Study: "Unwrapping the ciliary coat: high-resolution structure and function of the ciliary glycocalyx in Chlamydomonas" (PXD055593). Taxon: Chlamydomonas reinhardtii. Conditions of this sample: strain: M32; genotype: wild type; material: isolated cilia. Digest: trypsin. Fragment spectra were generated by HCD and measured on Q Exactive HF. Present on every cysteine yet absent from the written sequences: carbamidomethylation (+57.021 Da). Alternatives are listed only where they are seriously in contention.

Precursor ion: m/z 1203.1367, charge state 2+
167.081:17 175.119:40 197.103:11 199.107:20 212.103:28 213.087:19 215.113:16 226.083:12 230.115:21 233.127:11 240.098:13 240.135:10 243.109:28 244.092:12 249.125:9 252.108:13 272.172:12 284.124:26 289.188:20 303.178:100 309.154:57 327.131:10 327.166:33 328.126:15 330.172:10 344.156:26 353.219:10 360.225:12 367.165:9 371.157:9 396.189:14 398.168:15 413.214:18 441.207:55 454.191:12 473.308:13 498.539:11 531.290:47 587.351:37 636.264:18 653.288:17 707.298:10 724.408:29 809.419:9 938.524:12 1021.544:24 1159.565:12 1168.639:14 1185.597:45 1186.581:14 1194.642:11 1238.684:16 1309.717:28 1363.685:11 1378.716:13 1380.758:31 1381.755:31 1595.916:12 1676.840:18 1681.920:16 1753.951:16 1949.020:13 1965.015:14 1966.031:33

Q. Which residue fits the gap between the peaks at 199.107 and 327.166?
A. Subtraction gives 128.059, which matches the residue mass of glutamine (Q) (128.059).

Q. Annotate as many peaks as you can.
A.
289.188: y3 +AAK
360.225: y4 +A
473.308: y5 +L
587.351: y6 +N
724.408: y7 +H
1238.684: y12
1309.717: y13 +A
1380.758: y14 +A
1681.920: y17 +STI
199.107: b2 +PT
327.166: b3 +Q
441.207: b4 +N
653.288: b6 +PD
309.154: b3-H2O
636.264: b6-NH3
707.298: b7-NH3
413.214: a4
284.124: internal PDA
327.131: internal NPD
344.156: internal TQN
371.157: internal PDAS
398.168: internal NPDA
1381.755: y14 13C

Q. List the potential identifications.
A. PTQNPDASTIAAATQTLHNLAAAK
Posterior probability: 99%
Runners-up: none

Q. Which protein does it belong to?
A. Flagellar associated protein (fap144, A8JG37), residues 54 to 77.

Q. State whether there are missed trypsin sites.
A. None present.

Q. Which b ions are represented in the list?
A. b2, b3, b4 and b6.